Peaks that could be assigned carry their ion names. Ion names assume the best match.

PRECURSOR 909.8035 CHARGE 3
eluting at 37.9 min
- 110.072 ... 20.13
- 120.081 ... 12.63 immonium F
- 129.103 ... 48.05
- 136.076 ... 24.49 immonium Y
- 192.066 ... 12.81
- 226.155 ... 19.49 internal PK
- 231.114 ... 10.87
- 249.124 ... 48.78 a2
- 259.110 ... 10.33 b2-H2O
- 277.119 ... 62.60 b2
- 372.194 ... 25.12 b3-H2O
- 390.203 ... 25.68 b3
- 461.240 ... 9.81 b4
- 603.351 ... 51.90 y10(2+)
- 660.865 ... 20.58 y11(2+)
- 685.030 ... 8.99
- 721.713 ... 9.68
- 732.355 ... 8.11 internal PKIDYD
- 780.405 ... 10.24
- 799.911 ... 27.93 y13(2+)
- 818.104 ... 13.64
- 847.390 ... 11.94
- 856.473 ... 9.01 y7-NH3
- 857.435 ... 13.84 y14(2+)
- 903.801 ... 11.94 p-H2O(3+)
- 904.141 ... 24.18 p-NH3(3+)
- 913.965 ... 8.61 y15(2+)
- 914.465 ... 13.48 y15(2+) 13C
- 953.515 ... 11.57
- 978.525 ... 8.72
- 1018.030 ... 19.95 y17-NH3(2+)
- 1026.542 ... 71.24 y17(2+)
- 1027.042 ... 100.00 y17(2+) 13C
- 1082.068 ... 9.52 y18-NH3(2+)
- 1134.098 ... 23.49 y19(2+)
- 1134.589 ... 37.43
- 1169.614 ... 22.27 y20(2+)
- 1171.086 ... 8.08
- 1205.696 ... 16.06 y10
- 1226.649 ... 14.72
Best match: EFLASQPKIDYDDKGFPLGQRRF, 90%
PTMs: none
Calculated monoisotopic mass: 2726.3816 Da
Mass error: +2.6 ppm
Matched intensity: 75%
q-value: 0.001
Organism: Diaphorina citri
Observed mass: 2726.389 Da

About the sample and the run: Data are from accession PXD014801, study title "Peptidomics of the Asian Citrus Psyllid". Material from Diaphorina citri was analysed. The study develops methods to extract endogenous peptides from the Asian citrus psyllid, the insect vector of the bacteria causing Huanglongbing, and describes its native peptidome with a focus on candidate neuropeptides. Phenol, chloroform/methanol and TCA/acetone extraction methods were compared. The analysis was done without digesting the sample with a protease. The mass spectrometer used for acquisition was Orbitrap Fusion Lumos.